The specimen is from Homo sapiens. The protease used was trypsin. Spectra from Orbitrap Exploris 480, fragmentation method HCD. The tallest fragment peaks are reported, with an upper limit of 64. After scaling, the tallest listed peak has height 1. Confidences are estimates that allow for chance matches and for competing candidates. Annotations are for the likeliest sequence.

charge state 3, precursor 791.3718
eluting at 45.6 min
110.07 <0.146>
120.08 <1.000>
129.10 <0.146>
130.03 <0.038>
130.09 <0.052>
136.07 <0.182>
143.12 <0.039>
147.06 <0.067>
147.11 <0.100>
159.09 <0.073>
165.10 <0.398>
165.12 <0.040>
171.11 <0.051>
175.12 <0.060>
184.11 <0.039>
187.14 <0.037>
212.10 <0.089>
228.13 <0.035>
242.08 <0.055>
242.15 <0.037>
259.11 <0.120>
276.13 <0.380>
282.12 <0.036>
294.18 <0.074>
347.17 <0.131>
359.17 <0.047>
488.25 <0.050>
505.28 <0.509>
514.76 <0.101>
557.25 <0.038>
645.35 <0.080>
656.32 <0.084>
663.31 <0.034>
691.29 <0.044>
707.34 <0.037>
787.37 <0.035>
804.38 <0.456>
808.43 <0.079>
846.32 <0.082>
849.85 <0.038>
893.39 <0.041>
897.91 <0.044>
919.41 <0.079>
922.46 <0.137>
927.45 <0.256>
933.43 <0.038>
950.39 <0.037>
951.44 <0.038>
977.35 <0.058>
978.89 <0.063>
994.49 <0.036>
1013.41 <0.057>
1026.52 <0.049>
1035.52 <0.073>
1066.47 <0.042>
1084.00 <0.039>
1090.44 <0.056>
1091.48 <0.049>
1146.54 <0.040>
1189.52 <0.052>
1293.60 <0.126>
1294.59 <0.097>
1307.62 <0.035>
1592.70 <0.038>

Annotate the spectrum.
147.11 [y1 +K], 294.18 [y2 +F], 505.28 [y4 +PN], 707.34 [y6 +SD], 804.38 [y7 +P], 919.41 [y8 +D], 1146.54 [y10 +NL], 1293.60 [y11 +F], 276.13 [b2 +FQ], 347.17 [b3 +A], 129.10 [y1-H2O], 130.09 [y1-NH3], 488.25 [y4-NH3], 787.37 [y7-NH3], 259.11 [b2-NH3], 184.11 [internal PN-CO], 212.10 [internal PN], 228.13 [internal NL], 359.17 [internal PNF], 110.07 [imm H], 120.08 [imm F], 136.07 [imm Y]

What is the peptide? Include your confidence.
FQAMYTSHLFNLDPSDPNFK
Confidence: secure

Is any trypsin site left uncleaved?
It has none.

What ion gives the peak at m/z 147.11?
At m/z 147.11 the ion is y1, which denotes the last residue (K), charge 1+.

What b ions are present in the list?
b2 and b3.

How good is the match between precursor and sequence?
The calculated m/z comes out at 791.3720, for an error of -0.3 ppm.